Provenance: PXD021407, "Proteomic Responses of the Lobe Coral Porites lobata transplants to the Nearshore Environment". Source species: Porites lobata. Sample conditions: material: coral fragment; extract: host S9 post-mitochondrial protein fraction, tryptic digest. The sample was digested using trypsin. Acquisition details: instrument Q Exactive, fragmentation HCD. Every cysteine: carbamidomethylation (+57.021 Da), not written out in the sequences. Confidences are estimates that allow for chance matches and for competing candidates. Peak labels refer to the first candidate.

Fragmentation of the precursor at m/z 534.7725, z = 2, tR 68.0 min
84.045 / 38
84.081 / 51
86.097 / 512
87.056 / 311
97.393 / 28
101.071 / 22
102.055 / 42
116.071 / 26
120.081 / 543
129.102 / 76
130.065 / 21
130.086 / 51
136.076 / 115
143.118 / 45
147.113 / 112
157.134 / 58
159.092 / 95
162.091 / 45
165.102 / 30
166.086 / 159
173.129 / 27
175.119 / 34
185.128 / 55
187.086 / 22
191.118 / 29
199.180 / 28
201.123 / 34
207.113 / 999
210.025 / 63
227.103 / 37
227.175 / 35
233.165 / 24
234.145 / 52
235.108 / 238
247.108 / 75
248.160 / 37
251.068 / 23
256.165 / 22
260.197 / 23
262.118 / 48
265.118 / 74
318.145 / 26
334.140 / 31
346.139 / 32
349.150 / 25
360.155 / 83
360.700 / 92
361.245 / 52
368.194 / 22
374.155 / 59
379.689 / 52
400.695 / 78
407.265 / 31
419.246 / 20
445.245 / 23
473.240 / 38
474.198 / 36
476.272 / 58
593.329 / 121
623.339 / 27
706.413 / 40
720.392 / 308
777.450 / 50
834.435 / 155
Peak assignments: y1 at 147.11; y2 at 248.16; y3 at 361.25; y4 at 476.27; y5 at 623.34; y6 at 720.39; y6(2+) at 360.70; y7 at 834.44; b2 at 235.11; b3 at 349.15; y1-H2O at 129.10; y1-NH3 at 130.09; a2 at 207.11; internal FN at 262.12; internal PFD at 360.16; internal PFDL at 473.24; internal NPFD at 474.20; Imm-K-NH3 at 84.08; Imm-L/I at 86.10; Imm-N at 87.06; Imm-F at 120.08
Suggested sequence: SFNPFDLTK - very high, 99%
Formula: C50H73N11O15
Protein match: Catalase (PLOB_00046201, A0ABN8PNA4)
Organism: Porites lobata
Neutral mass: 1067.530 Da
Specificity: one end was not made by the enzyme
Order taken from the database: S1-F2